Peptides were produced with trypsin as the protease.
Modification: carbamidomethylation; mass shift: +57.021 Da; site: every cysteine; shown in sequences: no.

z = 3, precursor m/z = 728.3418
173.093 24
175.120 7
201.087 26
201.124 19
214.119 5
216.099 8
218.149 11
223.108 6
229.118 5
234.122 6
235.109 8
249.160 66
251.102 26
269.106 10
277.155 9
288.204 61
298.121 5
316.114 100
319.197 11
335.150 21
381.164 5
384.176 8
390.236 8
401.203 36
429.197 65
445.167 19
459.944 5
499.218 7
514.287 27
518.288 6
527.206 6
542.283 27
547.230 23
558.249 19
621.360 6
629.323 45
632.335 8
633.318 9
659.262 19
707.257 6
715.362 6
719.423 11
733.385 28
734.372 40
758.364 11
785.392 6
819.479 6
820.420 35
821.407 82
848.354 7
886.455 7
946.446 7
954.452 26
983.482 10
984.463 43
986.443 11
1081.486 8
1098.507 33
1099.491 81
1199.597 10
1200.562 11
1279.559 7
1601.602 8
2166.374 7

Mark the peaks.
a2+ 173.093 | b2+ 201.087 | y2-NH3+ 201.124 | y2+ 218.149 | b3+ 316.114 | y3+ 319.197 | y4+ 390.236 | a4+ 401.203 | b4+ 429.197 | int(TNND) 445.167 | a5+ 514.287 | y5+ 518.288 | b5+ 542.283 | y6+ 632.335 | y7+ 733.385 | y8+ 820.420 | y9+ 983.482 | b9+ 986.443 | y10-NH3+ 1081.486 | y10+ 1098.507

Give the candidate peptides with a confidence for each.
AEDLITNNDVDYSTNQATAK (99%)

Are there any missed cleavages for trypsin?
Zero.